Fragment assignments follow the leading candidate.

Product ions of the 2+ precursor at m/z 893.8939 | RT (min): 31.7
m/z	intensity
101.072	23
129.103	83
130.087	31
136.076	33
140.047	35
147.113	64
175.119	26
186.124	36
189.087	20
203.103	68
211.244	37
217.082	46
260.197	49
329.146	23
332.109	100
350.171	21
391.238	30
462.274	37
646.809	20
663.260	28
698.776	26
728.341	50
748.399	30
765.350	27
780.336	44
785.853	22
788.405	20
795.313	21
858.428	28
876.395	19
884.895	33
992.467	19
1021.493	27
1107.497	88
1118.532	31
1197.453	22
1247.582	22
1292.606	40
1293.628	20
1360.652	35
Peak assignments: 101.072: imm. Q; 129.103: y1-H2O; 130.087: y1-NH3; 136.076: imm. Y; 147.113: y1; 186.124: internal-GK; 189.087: a2; 217.082: b2; 260.197: y2; 332.109: b3; 391.238: y3; 462.274: y4; 646.809: y12(2+); 663.260: b12(2+); 698.776: b13(2+); 728.341: y13(2+); 748.399: y7; 785.853: y14(2+); 795.313: b7; 884.895: precursor-H2O(2+); 992.467: y9; 1107.497: y10; 1197.453: b11; 1292.606: y12
Likeliest peptide: SEDYGKDEDSAQAMLK (high, 99%)
Modified residues: none
Calculated monoisotopic mass: 1785.7727 Da
Bond coverage: 11 of 15
Observed mass: 1785.773 Da
Termini: one end was not made by the enzyme

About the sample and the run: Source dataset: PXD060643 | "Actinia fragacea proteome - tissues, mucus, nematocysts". Sample source (organism): Actinia fragacea. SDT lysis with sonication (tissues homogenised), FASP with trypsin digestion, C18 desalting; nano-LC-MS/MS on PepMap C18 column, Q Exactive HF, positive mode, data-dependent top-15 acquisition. Peptides were generated by digestion with trypsin. Peptides were fragmented with HCD and the spectra were recorded on Q Exactive HF.